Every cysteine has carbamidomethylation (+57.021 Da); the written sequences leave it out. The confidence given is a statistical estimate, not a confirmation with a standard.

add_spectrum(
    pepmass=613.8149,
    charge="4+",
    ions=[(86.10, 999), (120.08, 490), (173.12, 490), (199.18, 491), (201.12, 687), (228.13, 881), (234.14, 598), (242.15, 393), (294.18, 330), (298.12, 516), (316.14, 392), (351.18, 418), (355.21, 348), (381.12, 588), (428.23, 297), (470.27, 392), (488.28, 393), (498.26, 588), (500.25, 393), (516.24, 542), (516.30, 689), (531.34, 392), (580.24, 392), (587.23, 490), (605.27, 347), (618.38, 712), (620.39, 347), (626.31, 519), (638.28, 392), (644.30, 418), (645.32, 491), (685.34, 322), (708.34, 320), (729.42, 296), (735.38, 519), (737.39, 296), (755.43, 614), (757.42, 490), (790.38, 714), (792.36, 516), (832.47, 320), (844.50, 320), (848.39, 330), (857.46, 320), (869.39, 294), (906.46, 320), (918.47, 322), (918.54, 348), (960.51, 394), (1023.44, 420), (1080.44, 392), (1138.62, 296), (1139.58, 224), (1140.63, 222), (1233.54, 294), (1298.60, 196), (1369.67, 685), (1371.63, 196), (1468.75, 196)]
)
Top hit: SLSDIQIVQVACGYYHSLALSK, 90%
PTMs: only the fixed ones
Chemical formula: C109H174N28O34S
Calculated monoisotopic mass: 2451.2468 Da
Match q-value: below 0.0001
Source protein: Probable E3 ubiquitin-protein ligase HERC4 (HERC4, Q5GLZ8)
Protein positions: 133-154
Order not shown by the fragments: S1-L2, S3-I7, V8-Q9, C12-Y15, L18-K22
Peak assignments: 86.10 (immonium L/I) | 790.38 (y14-NH3^2) | 618.38 (y6) | 201.12 (b2) | 1369.67 (y12) | 755.43 (y7) | 498.26 (b5-H2O) | 626.31 (b6-H2O) | 757.42 (b7) | 960.51 (y17-NH3^2) | 531.34 (y5) | 685.34 (y12^2) | 729.42 (a7) | 1298.60 (y11) | 1468.75 (y13)

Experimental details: The material is from Homo sapiens. The peptides result from digestion with trypsin. Instrument: TripleTOF 5600.